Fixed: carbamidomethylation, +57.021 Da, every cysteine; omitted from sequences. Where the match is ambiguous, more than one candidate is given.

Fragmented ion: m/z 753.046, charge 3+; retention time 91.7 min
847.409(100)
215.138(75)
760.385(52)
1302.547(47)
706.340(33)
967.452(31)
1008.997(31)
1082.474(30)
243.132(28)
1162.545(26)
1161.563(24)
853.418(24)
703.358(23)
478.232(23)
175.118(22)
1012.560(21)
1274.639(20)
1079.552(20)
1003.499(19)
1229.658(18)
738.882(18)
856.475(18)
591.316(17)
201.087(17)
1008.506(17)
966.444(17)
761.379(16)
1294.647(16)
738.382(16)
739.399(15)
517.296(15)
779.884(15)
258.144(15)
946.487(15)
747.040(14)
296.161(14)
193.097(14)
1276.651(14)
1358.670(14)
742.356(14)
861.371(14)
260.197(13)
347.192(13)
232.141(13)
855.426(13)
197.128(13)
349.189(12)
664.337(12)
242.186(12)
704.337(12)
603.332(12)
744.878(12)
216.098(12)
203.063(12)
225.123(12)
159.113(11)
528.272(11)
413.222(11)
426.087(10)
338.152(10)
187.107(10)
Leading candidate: LKVVSNQSVGYDNFDIEAMK (prob. 0.99)
Mods: none
Explained intensity: 17%
Bonds covered: 8 of 19
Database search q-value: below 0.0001
Protein match: 2-hydroxyacid dehydrogenase (BATR1942_15240, A0ABN3ZEP6)
Measured neutral mass: 2256.116 Da
Order taken from the database: L1-K2, V3-Y11, A18-K20
Fragment assignments:
y6	706.340
y8	967.452
y9	1082.474
y7	853.418
y4	478.232
y5	591.316
prec-H2O+++	747.040
y5++	296.161
y3	349.189
b2	242.186

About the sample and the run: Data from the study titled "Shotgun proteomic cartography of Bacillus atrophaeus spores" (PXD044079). The material is from Bacillus atrophaeus ATCC 9372. Conditions of this sample: strain: ATCC 9372; material: spores; extract: SDS-PAGE single band, trypsin digest. Digestion: trypsin. These spectra were measured on Q Exactive HF.